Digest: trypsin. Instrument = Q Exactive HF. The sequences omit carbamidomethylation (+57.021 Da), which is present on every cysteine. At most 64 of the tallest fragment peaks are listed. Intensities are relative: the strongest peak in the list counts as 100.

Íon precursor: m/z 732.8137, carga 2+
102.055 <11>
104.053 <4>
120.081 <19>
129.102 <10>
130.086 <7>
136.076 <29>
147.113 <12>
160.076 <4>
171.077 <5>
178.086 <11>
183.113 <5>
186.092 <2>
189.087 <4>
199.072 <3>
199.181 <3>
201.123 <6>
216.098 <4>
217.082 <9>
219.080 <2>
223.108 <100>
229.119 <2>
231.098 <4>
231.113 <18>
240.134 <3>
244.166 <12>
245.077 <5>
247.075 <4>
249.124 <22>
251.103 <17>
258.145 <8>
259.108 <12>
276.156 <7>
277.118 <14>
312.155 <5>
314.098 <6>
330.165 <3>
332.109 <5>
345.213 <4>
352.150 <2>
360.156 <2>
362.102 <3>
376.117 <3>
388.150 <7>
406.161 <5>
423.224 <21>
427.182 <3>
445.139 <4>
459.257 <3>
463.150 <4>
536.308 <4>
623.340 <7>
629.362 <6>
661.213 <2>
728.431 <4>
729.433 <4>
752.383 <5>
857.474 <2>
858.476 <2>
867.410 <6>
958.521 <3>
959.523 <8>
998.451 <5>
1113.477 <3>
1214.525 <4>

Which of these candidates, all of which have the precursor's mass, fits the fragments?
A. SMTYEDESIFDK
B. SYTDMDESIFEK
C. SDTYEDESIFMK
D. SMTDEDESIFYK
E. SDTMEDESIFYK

Option B. A count of matched b and y ions gives 2 for A, 12 for B, 2 for C, 2 for D and 1 for E.

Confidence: 0.99
Marked peaks: imm E at 102.06, imm M at 104.05, imm F at 120.08, y(1)-H2O at 129.10, y(1)-NH3 at 130.09, imm Y at 136.08, y(1) at 147.11, SI-H2O internal at 183.11, TD-CO internal at 189.09, TD-H2O internal at 199.07, SI internal at 201.12, TD internal at 217.08, DM-CO internal at 219.08, a(2) at 223.11, DE internal at 245.08, DM internal at 247.08, b(2) at 251.10, y(2)-H2O at 258.15, y(2) at 276.16, ESI-H2O internal at 312.16, DES-H2O internal at 314.10, ESI internal at 330.17, DES internal at 332.11, b(3) at 352.15, DMD internal at 362.10, MDE internal at 376.12, y(3) at 423.22, TDMD internal at 463.15, y(4) at 536.31, y(5) at 623.34, y(6) at 752.38, y(7) at 867.41, y(8) at 998.45, y(9) at 1113.48, y(10) at 1214.53
Likely co-fragmented peptide: EFEVTEVGINTPK (2+, m/z 731.87): y(2) at 244.17, b(2) at 277.12, y(3) at 345.21, b(3) at 406.16, y(4) at 459.26, y(6) at 629.36, y(7) at 728.43, y(8) at 857.47, y(9) at 958.52